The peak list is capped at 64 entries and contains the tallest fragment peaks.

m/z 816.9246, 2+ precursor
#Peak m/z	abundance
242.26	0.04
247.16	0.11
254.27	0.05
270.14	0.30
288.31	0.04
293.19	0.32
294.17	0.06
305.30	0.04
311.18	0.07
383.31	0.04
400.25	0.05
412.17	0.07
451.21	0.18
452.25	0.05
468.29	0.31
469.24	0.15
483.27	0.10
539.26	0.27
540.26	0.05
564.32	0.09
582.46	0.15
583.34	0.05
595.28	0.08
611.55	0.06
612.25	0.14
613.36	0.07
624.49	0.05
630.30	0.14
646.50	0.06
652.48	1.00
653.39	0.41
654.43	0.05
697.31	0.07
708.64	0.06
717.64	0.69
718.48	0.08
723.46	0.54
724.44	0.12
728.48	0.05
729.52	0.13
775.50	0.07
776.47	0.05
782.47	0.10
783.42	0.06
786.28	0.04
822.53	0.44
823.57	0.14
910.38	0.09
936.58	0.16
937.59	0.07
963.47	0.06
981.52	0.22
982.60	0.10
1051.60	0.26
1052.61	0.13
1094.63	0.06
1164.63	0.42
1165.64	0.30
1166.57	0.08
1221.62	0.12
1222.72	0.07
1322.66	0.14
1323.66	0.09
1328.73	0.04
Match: (itraq8)-YAIAVNDLGTEY
Certainty: 0.99
PTMs: an iTRAQ 8-plex tag on the N-terminus
Explained intensity: 71%
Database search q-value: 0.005
Protein: Glutaminase kidney isoform, mitochondrial (Gls, P13264)
Precursor neutral mass: 1631.835 Da
Termini: one end was not made by the enzyme
What each peak is: 652.48 [b3] | 723.46 [b4] | 822.53 [b5] | 1164.63 [b8] | 653.39 [b3 isotope] | 293.19 [y2-H2O] | 468.29 [b1] | 1165.64 [y11] | 539.26 [b2] | 1051.60 [b7] | 981.52 [y9] | 451.21 [y4-H2O] | 936.58 [b6] | 582.46 [y5] | 469.24 [y4] | 823.57 [b5 isotope] | 1322.66 [b10] | 1052.61 [b7 isotope] | 1221.62 [b9] | 724.44 [b4 isotope] | 982.60 [y9 isotope] | 910.38 [y8] | 1323.66 [b10 isotope] | 564.32 [y5-H2O] | 1166.57 [y11 isotope] | 311.18 [y2] | 937.59 [b6 isotope] | 697.31 [y6] | 1222.72 [b9 isotope] | 412.17 [y3] | 963.47 [y9-H2O] | 1094.63 [y10] | 452.25 [y4-H2O isotope] | 540.26 [b2 isotope] | 583.34 [y5 isotope] | 624.49 [a3]

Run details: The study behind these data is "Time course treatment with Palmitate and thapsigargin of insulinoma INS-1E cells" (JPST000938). Organism(s): Rattus rattus. Recorded for this sample: material: INS-1E insulinoma cells; strain: INS-1E. Proteins were digested with trypsin. Acquisition details: instrument LTQ Orbitrap Velos, fragmentation CID. Fragments were measured at unit resolution, so match them within 0.5 m/z.